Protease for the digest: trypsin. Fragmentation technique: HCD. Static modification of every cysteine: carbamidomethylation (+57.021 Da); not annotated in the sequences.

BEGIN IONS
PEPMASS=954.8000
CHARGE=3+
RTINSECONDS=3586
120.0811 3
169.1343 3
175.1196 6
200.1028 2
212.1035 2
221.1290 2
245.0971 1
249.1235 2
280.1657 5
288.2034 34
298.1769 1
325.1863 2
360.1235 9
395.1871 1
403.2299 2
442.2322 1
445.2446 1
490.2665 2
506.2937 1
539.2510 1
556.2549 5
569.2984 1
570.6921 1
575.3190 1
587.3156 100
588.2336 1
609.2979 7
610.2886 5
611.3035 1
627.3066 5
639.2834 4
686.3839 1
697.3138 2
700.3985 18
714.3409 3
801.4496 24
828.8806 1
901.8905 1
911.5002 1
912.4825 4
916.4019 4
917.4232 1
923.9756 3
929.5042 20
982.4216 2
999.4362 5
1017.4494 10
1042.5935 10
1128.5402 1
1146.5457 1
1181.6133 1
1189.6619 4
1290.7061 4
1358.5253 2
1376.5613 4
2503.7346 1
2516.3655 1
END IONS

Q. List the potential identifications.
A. ELAQNASSDTPM[+15.9949]DPVTFIQTLPSDLR, 99%

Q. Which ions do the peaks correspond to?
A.
y1+ +R: 175.1196
y2+ +L: 288.2034
y3+ +D: 403.2299
y4+ +S: 490.2665
y5+ +P: 587.3156
y6+ +L: 700.3985
y7+ +T: 801.4496
y8+ +Q: 929.5042
y9+ +I: 1042.5935
y10+ +F: 1189.6619
y11+ +T: 1290.7061
b4+: 442.2322
b6+ +NA: 627.3066
b7+ +S: 714.3409
b9+ +SD: 916.4019
b10+ +T: 1017.4494
b13+ +PM[+15.9949]D: 1376.5613
y5-H2O+: 569.2984
y8-H2O+: 911.5002
y8-NH3+: 912.4825
y12-H2O++: 686.3839
b5-NH3+: 539.2510
b6-H2O+: 609.2979
b6-NH3+: 610.2886
b7-NH3+: 697.3138
b10-H2O+: 999.4362
internal-AQ: 200.1028
internal-TF-CO: 221.1290
internal-PM[+15.9949]: 245.0971
internal-TF: 249.1235
internal-PVT-H2O: 280.1657
internal-PVT: 298.1769
internal-PM[+15.9949]D: 360.1235
internal-PVTF: 445.2446
immonium F: 120.0811

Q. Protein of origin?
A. E3 ubiquitin-protein ligase HUWE1 (HUWE1, Q7Z6Z7), residues 3045 to 3070.

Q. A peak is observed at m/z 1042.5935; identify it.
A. The peak at m/z 1042.5935 is assigned to y9+, which represents the last 9 residues (IQTLPSDLR), charge 1+.